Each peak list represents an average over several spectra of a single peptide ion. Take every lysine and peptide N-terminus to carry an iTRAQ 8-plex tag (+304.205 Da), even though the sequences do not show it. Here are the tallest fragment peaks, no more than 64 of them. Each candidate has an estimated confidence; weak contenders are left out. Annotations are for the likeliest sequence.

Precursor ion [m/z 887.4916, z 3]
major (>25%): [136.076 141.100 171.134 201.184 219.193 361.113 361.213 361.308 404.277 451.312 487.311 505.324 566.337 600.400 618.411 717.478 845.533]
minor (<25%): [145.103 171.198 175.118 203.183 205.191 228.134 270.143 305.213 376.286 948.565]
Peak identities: 451.312 is y1+, 566.337 is y2+, 948.565 is y6+, 404.277 is b1+, 505.324 is b2+, 618.411 is b3+, 717.478 is b4+, 845.533 is b5+, 487.311 is b2-H2O+, 600.400 is b3-H2O+, 376.286 is a1+, 228.134 is internal VQ, 270.143 is internal TPA, 136.076 is Imm-Y, 305.213 is cleaved tag
Interpretation: VTIVQSSTVYNDTPATIDK (75%); or VTIVQSSTVYNDTPATLDK (15%)
Leucine and isoleucine cannot be told apart here.

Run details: Sample species: Arabidopsis thaliana. Fragmentation mode: HCD.